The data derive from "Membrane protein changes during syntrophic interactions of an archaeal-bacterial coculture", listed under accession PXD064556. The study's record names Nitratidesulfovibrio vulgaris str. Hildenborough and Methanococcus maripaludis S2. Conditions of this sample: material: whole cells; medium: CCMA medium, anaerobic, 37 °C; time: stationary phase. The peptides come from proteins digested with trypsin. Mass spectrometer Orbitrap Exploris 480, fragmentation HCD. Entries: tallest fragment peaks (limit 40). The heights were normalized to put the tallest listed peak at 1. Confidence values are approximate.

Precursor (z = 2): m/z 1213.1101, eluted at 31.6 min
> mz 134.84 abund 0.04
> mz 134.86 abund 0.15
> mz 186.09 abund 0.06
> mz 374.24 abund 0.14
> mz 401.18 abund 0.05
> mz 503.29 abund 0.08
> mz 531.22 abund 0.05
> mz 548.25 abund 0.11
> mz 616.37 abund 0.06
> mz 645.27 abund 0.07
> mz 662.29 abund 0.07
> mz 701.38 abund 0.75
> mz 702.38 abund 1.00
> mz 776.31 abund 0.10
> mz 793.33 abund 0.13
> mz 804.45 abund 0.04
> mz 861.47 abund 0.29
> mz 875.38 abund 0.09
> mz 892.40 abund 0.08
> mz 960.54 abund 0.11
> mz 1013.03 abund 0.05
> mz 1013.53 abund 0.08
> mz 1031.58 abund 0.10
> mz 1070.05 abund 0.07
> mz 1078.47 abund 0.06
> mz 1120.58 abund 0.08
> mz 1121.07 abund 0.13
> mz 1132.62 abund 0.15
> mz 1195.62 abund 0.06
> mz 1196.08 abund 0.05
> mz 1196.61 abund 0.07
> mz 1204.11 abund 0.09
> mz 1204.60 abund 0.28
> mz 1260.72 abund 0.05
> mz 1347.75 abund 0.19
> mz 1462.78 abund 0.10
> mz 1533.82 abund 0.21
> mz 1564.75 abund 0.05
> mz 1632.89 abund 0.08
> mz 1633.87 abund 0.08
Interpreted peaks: [(374.24, "y3"), (503.29, "y4"), (616.37, "y5"), (804.45, "y7"), (861.47, "y8"), (960.54, "y9"), (1031.58, "y10"), (1132.62, "y11"), (1260.72, "y12"), (1347.75, "y13"), (1462.78, "y14"), (1533.82, "y15"), (1632.89, "y16"), (1013.03, "y19^2"), (1070.05, "y20^2"), (1120.58, "y21^2"), (186.09, "b2"), (401.18, "b4"), (548.25, "b5"), (662.29, "b6"), (793.33, "b7"), (892.40, "b8"), (1078.47, "b10"), (1564.75, "b15"), (531.22, "b5-NH3"), (645.27, "b6-NH3"), (776.31, "b7-NH3"), (875.38, "b8-NH3"), (1204.11, "p-H2O^2"), (1204.60, "p-NH3^2"), (1013.53, "y19^2 M+1")]
Best match: NATNFNMVADSKTAVGSTLENLK
Assignment confidence: 99%
Monoisotopic mass: 2424.1955 Da | Mass error: +4.2 ppm | Bond coverage: 18 of 22 | Taxon: Nitratidesulfovibrio vulgaris | Residues the ladder does not order: N1-A2, S17-T18, N21-K23